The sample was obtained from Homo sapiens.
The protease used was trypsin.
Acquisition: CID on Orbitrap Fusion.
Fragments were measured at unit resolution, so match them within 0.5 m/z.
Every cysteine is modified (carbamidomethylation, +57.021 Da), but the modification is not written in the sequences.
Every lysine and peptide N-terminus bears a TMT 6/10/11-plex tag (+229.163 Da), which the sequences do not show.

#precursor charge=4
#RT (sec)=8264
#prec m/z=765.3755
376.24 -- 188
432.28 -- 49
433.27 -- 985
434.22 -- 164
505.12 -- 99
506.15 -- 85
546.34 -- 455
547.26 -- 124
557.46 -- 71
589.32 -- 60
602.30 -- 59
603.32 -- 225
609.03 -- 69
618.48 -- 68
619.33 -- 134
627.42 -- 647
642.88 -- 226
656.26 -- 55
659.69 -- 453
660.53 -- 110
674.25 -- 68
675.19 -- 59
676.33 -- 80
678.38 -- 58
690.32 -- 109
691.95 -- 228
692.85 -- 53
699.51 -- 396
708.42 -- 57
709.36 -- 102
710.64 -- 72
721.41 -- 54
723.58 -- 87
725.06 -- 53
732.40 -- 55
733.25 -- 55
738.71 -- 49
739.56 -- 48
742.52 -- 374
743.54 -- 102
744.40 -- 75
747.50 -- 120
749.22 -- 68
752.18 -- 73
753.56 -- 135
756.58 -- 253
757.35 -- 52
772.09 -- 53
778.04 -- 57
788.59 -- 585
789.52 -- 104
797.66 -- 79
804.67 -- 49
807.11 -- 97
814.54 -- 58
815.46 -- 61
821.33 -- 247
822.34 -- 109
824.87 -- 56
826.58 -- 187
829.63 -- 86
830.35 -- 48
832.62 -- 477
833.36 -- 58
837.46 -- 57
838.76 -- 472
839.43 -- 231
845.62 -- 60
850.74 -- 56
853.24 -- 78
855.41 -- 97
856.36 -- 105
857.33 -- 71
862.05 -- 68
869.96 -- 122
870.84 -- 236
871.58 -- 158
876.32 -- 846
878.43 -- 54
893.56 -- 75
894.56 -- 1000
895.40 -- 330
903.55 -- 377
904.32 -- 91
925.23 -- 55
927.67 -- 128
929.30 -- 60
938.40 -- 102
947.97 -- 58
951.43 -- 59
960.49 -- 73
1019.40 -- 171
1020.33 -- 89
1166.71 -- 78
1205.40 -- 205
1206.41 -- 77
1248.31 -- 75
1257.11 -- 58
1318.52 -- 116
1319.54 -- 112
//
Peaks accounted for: 376.24 y1 | 433.27 y2 | 434.22 y2 isotope | 546.34 y3 | 627.42 y10^2 | 690.32 b4 | 691.95 y11^2 | 709.36 y4 | 742.52 y12^2 | 788.59 b11^2 | 807.11 y13^2 | 838.76 b12^2 | 870.84 y14^2 | 894.56 b13-H2O^2 | 903.55 b13^2 | 927.67 y15^2 | 1019.40 b7 | 1020.33 b7 isotope | 1205.40 b8 | 1206.41 b8 isotope | 1257.11 b20^2 | 1318.52 b9 | 1319.54 b9 isotope
Best match: DTEDEEAWIQETEPSATSTYLGK - secure, 99%
Formula: C127[13C]8H206N28[15N]2O50; Intensity explained: 44%; Protein match: Spectrin alpha chain, erythrocytic 1 (SPTA1, P02549); Residues: 801-823; Organism: Homo sapiens; Residues the ladder does not order: D1-D4, E5-A7, P14-T19